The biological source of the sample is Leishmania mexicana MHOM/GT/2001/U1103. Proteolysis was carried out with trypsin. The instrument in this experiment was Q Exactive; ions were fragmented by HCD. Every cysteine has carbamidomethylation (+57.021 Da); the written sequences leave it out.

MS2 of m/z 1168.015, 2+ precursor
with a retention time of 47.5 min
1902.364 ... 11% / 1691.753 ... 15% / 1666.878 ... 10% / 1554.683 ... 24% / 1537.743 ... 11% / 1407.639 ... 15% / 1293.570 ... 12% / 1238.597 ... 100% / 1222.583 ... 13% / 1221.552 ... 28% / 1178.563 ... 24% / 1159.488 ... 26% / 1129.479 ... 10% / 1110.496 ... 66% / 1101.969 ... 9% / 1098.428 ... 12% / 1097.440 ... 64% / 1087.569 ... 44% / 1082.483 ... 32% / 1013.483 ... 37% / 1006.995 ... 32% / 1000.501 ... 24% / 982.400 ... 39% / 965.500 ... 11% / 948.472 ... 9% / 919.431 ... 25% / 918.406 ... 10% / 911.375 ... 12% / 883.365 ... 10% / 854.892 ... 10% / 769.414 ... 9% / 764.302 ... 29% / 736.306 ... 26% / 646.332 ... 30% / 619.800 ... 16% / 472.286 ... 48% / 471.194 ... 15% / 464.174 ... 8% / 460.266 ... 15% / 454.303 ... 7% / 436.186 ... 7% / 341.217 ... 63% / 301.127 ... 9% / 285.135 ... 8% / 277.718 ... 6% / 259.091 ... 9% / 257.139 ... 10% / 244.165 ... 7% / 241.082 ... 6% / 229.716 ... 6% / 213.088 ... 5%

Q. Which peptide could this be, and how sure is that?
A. DGYGAYHFADGSEYRGEWVR, 99%

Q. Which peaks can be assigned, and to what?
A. y3 at 460.27 | y5 at 646.33 | y7 at 965.50 | y10 at 1238.60 | y10^2+ at 619.80 | y14^2+ at 854.89 | y19^2+ at 1110.50 | b5 at 464.17 | b7 at 764.30 | b8 at 911.38 | b9 at 982.40 | b10 at 1097.44 | y7-17 at 948.47 | y10-17 at 1221.55 | y12-17 at 1407.64 | y13-17 at 1554.68 | y14-17 at 1691.75 | y19-17^2+ at 1101.97 | a5 at 436.19 | a7 at 736.31 | p-17^2+ at 1159.49 | internal HF-28 at 257.14 | internal HF at 285.14

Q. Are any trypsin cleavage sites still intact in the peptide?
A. The missed-cleavage count is 1, with no cut after R15.

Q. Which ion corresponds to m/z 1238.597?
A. Ion: y10. m/z: 1238.597. Corresponds to the last 10 residues (GSEYRGEWVR), charge 1+.